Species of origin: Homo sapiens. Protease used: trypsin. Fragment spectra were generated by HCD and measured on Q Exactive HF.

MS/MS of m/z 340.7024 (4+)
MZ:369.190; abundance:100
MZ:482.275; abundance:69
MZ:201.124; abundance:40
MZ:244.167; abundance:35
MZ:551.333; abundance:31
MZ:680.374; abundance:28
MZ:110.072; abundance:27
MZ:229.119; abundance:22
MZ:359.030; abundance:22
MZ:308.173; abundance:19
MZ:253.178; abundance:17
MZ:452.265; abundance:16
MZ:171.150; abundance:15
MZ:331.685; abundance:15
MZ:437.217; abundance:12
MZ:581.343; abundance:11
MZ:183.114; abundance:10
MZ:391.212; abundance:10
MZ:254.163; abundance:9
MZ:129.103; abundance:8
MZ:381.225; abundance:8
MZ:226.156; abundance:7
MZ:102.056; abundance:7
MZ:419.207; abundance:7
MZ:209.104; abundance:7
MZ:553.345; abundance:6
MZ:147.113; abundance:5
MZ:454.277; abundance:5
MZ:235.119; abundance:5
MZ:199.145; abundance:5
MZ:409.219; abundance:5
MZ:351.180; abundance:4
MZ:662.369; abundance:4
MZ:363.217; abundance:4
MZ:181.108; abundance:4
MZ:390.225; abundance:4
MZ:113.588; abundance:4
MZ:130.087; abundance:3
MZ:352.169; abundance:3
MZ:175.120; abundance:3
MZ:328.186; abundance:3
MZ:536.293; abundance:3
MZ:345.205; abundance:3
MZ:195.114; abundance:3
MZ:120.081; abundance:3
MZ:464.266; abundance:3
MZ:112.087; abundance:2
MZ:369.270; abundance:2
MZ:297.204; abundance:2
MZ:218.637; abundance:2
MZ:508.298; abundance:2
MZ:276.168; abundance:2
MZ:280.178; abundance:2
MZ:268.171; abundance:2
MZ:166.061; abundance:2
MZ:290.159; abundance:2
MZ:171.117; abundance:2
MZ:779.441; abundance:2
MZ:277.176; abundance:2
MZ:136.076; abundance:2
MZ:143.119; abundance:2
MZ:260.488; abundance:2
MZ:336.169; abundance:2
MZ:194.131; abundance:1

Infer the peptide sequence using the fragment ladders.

Precursor m/z 340.7024 at 4+ works out to 1358.780 Da neutral mass.

Reading the y ions from the C-terminus, with water plus a proton (19.018) as the start:
y1 147.113: +128.095 = K
y2 244.167: +97.054 = P
y3 381.225: +137.058 = H
y4 452.265: +71.040 = A
y5 551.333: +99.068 = V
y6 680.374: +129.041 = E
y7 779.441: +99.067 = V
Taking the last y ion from MH+ leaves 580.35 = a stretch that the mass alone does not identify

b-ion series, N-terminus onward, starting at 1.007 (a proton):
b2 254.163: +253.156 = a gap consistent with P + R
b3 369.190: +115.027 = D
b4 482.275: +113.085 = L/I
b5 581.343: +99.068 = V

Combined: [gap 253.156]DLVVEVAHPK. These steps give only the mass of each gap. L is written for L/I.

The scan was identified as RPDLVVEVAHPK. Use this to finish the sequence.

253.156: RP, 253.154 by calculation
The peptide's calculated mass is 1358.767 Da.

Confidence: 0.99
Peak identities:
imm(E) 102.056
imm(H) 110.072
imm(R-17) 112.087
y1-18 129.103
y1-17 130.087
y1 147.113
int. VV-28 171.150
int. AH-28 181.108
int. VV 199.145
int. DL-28 201.124
int. AH 209.104
y2-18 226.156
int. DL 229.119
int. HP 235.119
y2 244.167
b2 254.163
y7^3+ 260.488
y5^2+ 276.168
int. VAH 308.173
int. DLV 328.186
y6-18^2+ 331.685
b3-18 351.180
y3-18 363.217
b3 369.190
y3 381.225
y7^2+ 390.225
int. EVAH 437.217
y4 452.265
a4 454.277
b4-18 464.266
b4 482.275
y5 551.333
a5 553.345
b5 581.343
y6-18 662.369
y6 680.374
y7 779.441